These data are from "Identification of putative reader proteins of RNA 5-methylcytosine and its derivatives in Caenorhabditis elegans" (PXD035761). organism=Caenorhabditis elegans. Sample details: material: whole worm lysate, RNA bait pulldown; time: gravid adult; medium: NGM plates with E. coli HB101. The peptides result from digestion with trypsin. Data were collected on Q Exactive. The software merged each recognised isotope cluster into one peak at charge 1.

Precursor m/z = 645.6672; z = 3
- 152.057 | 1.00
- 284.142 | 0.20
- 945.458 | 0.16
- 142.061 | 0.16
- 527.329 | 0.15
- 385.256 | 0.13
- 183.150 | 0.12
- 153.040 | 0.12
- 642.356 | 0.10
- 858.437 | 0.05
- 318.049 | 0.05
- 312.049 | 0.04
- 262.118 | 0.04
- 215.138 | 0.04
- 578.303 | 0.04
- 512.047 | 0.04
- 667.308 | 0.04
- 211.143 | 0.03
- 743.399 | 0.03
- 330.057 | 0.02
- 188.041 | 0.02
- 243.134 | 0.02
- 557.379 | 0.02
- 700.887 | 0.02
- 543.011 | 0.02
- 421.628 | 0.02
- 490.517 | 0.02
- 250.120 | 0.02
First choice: ELFNYLPLSN[Deamidated]TDAAPIR - secure, 99%
Mass error: +0.6 ppm | Bond coverage: 9 of 16 | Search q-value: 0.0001 | Protein: Propionyl-CoA carboxylase beta chain, mitochondrial (pccb-1, Q20676) | Location: 269-285 | Measured neutral mass: 1933.980 Da
What each peak is: [(215.138, "a2"), (243.134, "b2"), (385.256, "y3"), (527.329, "y5"), (578.303, "y11(2+)"), (642.356, "y6"), (667.308, "b5"), (743.399, "y7"), (858.437, "y8"), (945.458, "y9")]